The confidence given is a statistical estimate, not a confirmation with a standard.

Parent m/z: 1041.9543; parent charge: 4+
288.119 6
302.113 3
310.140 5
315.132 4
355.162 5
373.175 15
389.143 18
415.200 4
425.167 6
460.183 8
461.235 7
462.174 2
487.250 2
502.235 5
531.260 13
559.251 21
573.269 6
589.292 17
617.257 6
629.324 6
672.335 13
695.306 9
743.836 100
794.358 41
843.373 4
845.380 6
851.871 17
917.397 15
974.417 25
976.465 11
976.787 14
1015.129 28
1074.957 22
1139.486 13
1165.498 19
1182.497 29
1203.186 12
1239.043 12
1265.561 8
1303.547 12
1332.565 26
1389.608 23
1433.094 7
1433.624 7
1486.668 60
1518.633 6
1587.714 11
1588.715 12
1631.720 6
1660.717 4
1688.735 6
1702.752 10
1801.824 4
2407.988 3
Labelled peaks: y4 = 461.235 | y6 = 589.292 | y13 = 1389.608 | y13++ = 695.306 | y14 = 1486.668 | y14++ = 743.836 | y15 = 1587.714 | y15++ = 794.358 | y16 = 1702.752 | y16++ = 851.871 | y17++ = 917.397 | y18++ = 974.417 | y22++ = 1182.497 | y23++ = 1239.043 | y24++ = 1303.547 | b4 = 373.175 | b5 = 559.251 | b6 = 672.335 | b15 = 1688.735 | b16 = 1801.824 | y8-NH3++ = 415.200 | y16-NH3++ = 843.373 | b4-H2O = 355.162 | a5 = 531.260 | int. SEA = 288.119 | int. DW = 302.113 | int. PPD = 310.140 | int. AEN = 315.132 | int. SDW = 389.143 | int. PPDD = 425.167 | y15 isotope = 1588.715
Top candidate: AVSDWIDEQEKGNSELSEAENMDTPPDDESKEGAGEQK [90%]
Molecular formula: C170H262N46O74S; Monoisotopic mass: 4163.7873 Da; Mass error: +0.2 ppm; Share of listed intensity explained: 70%; Bonds covered: 14 of 37; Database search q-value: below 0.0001; Source protein: Interleukin enhancer-binding factor 3 (Ilf3, Q9Z1X4); Residues: 44-81; Taxon: Mus musculus; Measured neutral mass: 4163.788 Da; Order taken from the database: A1-D4, D7-S14, S17-E20, P26-E32, G33-A34, G35-K38

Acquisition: The biological material was derived from Mus musculus. Recorded for this sample: material: nuclear extract; extract: GFP-trap immunoprecipitate. The digesting enzyme was trypsin. Spectra from Q Exactive HF-X, fragmentation method HCD.